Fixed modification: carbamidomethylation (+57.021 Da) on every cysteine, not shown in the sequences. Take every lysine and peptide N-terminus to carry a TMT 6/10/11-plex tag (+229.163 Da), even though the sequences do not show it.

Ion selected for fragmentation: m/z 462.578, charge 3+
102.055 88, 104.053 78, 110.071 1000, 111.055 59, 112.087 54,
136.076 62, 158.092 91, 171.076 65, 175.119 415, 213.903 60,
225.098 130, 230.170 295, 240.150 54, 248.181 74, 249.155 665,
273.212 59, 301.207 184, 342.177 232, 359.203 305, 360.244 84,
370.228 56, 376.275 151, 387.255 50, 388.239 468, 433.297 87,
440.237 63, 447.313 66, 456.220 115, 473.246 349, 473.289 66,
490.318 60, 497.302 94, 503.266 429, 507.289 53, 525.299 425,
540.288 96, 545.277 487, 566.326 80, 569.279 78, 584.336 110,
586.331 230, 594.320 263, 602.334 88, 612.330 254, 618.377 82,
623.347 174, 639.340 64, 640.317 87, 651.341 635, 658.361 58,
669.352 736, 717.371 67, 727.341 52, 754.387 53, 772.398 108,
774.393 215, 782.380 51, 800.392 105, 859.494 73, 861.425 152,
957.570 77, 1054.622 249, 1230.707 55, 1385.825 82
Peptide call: ASHSGMINPSR
Probability: 99%
Modifications: only the fixed ones | Molecular formula: C54[13C]4H97N18[15N]O18S | Share of listed intensity explained: 65% | Backbone bonds with an ion: 9 of 10 | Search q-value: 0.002 | Protein: Protein jagged-1 (JAG1, P78504)
Marked peaks:
ion	m/z
imm(H)	110.071
b5	669.352
b5-H2O	651.341
b2	388.239
b3	525.299
y1	175.119
y4	473.246
y3	359.203
tag ion	230.170
b4-H2O	594.320
b4	612.330
y3-NH3	342.177
y5	586.331
y7	774.393
b1	301.207
y8	861.425
internal SH	225.098
y4-NH3	456.220
a4	584.336
a6	772.398
b6	800.392
a3	497.302
y1-NH3	158.092
a2	360.244
imm(M)	104.053
y6	717.371
a1	273.212
b2-H2O	370.228
imm(R-NH3)	112.087
b3-H2O	507.289
b6-H2O	782.380

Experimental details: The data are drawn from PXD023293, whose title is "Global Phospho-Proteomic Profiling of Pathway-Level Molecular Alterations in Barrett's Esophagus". The sample derives from Homo sapiens. Sample details: material: esophageal biopsy; multiplexed: Barrett's esophagus, paired adjacent normal and non-Barrett's control biopsies. Digestion protease: trypsin. For these measurements the instrument was Q Exactive HF-X. Processing: isotope clusters collapsed and converted to charge 1; other peaks left as measured.